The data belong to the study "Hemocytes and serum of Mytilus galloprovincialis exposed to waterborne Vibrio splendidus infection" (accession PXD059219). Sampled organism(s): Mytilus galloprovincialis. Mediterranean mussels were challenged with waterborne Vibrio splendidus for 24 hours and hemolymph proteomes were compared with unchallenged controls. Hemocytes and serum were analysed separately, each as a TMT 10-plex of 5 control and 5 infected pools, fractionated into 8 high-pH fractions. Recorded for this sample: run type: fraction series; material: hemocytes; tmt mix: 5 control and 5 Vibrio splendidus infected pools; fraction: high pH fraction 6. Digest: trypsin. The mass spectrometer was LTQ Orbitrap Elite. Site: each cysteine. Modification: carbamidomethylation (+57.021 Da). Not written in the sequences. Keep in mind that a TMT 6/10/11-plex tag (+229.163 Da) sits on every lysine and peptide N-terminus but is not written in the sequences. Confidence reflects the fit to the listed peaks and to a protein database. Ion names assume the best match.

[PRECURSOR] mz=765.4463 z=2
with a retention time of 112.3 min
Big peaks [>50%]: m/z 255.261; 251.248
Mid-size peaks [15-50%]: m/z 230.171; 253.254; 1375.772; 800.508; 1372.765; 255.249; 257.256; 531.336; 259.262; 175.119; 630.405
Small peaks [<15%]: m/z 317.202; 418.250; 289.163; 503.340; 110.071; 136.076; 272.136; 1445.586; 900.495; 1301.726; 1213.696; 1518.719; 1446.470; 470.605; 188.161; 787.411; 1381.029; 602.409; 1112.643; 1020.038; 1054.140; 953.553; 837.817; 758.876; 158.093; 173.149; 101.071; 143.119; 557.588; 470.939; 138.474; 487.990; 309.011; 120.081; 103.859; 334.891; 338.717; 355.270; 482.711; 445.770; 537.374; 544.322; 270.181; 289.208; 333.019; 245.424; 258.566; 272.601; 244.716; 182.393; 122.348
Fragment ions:
y1 +R 175.119
y2 +N 289.163
y7 787.411
y8 +L 900.495
y10 +LV 1112.643
y11 +T 1213.696
b1 +S 317.202
b2 +T 418.250
b3 +L 531.336
b4 +V 630.405
b6 +LG 800.508
y1-17 158.093
y2-17 272.136
a1 289.208
a3 503.340
a4 602.409
internal VLG 270.181
imm(Q) 101.071
tag ion 230.171
Potential peptides:
#1 STLVLGIAQENR (99%)
Calculated mass: 1528.8776 Da | Mass error: +0.3 ppm | Share of listed intensity explained: 31% | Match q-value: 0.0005 | Source protein: FGFR1 oncogene partner 2 homolog (MGAL_10B082178, A0A8B6HID7) | Species: Mytilus galloprovincialis